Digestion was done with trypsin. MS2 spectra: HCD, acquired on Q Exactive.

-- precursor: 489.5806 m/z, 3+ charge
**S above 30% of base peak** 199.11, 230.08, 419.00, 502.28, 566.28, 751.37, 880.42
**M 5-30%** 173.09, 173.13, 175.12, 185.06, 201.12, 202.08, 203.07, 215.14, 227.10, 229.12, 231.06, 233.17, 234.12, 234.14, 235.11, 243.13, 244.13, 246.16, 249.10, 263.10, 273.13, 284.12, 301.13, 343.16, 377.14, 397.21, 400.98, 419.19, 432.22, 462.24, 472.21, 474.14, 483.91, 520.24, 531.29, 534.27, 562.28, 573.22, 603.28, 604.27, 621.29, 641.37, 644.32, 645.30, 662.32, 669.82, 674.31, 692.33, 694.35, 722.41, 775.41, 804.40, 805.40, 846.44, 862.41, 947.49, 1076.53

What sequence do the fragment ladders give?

For the precursor at m/z 489.5806 in charge state 3+, the neutral mass is 1465.720 Da.

Series: y; read from: C-terminus; start: water plus a proton (19.018):
y2 234.14: +215.12 = perhaps K + S (order unknown)
y3 397.21: +163.07 = Y
y4 534.27: +137.06 = H
y5 662.32: +128.05 = Q
y6 775.41: +113.09 = L/I
y7 846.44: +71.03 = A
y8 947.49: +101.05 = T
y9 1076.53: +129.04 = E
MH+ - last y ion: 390.20 = a gap of unknown composition

b series, N-terminal residue first, counted from a proton (1.007):
b2 244.13: +243.12 = perhaps D + K, or R + S (order unknown)
b4 520.24: +276.11 = perhaps E + F (order unknown)
b5 621.29: +101.05 = T
b6 692.33: +71.04 = A
b7 805.40: +113.07 = L/I

The complement of y 1076.53 lies 147.07 from b 244.13: F

These singly charged ions give only part of the sequence: [gap 243.12]FETALQHY[gap 215.12]. Read L as L or I.

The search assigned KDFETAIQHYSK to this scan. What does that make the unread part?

Gap 243.12 -> KD (243.122)
Gap 215.12 -> SK (215.127)
The whole peptide comes to 1465.720 Da, against 1465.720 measured.

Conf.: high, 99%
What each peak is: 199.11 y3²⁺, 227.10 b2-NH3, 692.33 b6, 645.30 y5-NH3, 534.27 y4, 662.32 y5, 775.41 y6, 244.13 b2, 947.49 y8, 397.21 y3, 234.14 y2, 603.28 b5-H2O, 483.91 prec-NH3³⁺, 846.44 y7, 644.32 y5-H2O, 805.40 b7, 674.31 b6-H2O, 669.82 y11²⁺, 1076.53 y9, 604.27 b5-NH3, 621.29 b5, 520.24 b4